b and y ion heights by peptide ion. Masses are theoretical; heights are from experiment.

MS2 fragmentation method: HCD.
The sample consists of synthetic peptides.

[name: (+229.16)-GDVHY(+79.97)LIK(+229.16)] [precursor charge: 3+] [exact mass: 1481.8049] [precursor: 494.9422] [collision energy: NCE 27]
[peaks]
319.677 519 <b4++>
376.276 350 <y1>
402.219 460 <b2>
441.191 999 <b5++>
489.360 480 <y2>
491.770 170 <y5++>
497.733 609 <b6++>
501.287 280 <b3>
541.304 599 <y6++>
554.276 120 <b7++>
602.444 420 <y3>
638.346 60 <b4>
845.474 250 <y4>
END

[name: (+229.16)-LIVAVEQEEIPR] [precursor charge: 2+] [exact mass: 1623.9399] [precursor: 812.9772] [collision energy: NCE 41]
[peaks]
175.119 350 <y1>
272.172 490 <y2>
343.254 999 <b1>
385.256 280 <y3>
456.338 579 <b2>
514.298 200 <y4>
555.407 380 <b3>
626.444 500 <b4>
643.341 40 <y5>
725.512 260 <b5>
771.400 150 <y6>
854.555 160 <b6>
900.442 60 <y7>
982.613 50 <b7>
999.511 60 <y8>
1070.548 130 <y9>
1111.656 70 <b8>
1169.616 140 <y10>
1240.699 30 <b9>
1282.700 120 <y11>
END

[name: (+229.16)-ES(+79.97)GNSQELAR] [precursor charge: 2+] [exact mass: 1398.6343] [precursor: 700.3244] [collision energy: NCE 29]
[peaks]
246.156 140 <y2>
359.213 250 <b1>
359.240 330 <y3>
488.283 110 <y4>
526.211 420 <b2>
616.341 100 <y5>
697.276 110 <b4>
703.373 200 <y6>
874.438 999 <y8>
1041.436 360 <y9>
1154.493 120 <b8>
1225.530 190 <b9>
END

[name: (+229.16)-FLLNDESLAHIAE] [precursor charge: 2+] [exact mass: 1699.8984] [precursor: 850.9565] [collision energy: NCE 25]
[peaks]
377.239 20 <b1>
469.241 120 <y4>
490.323 10 <b2>
540.278 40 <y5>
603.407 10 <b3>
653.362 10 <y6>
685.369 929 <b10++>
740.394 20 <y7>
741.911 999 <b11++>
777.430 529 <b12++>
832.477 40 <b5>
869.436 20 <y8>
961.519 20 <b6>
1048.551 20 <b7>
1161.635 40 <b8>
1232.672 160 <b9>
END

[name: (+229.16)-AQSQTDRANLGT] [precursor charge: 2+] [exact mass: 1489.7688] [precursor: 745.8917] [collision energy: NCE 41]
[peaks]
120.066 40 <y1>
177.087 30 <y2>
301.207 529 <b1>
429.266 490 <b2>
508.770 210 <b7++>
516.298 250 <b3>
544.288 50 <b8++>
601.310 230 <b9++>
631.352 719 <y6>
644.357 709 <b4>
657.852 40 <b10++>
686.363 120 <b11++>
745.404 250 <b5>
746.379 999 <y7>
847.427 110 <y8>
860.431 649 <b6>
975.485 110 <y9>
1062.517 280 <y10>
1190.576 230 <y11>
END

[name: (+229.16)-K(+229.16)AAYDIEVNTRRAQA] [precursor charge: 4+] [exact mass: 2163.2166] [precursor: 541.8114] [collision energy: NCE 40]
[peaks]
201.122 20 <y5+++>
294.218 50 <b1++>
329.736 50 <b2++>
351.704 20 <y6++>
365.255 90 <b3++>
445.252 20 <y4>
446.786 80 <b4++>
458.260 170 <y8++>
504.300 999 <b5++>
560.842 220 <b6++>
573.998 20 <b11+++>
579.323 180 <y10++>
625.363 300 <b7++>
636.836 20 <y11++>
649.711 10 <b13+++>
674.897 20 <b8++>
718.368 20 <y12++>
753.887 30 <y13++>
789.405 30 <y14++>
1007.593 10 <b5>
END

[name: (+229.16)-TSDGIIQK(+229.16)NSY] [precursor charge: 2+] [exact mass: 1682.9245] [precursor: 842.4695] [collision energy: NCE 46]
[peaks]
182.081 10 <y1>
269.113 20 <y2>
331.218 320 <b1>
418.250 140 <b2>
533.277 999 <b3>
590.298 919 <b4>
703.382 430 <b5>
740.414 80 <y4>
816.466 130 <b6>
868.473 40 <y5>
944.525 60 <b7>
981.557 30 <y6>
END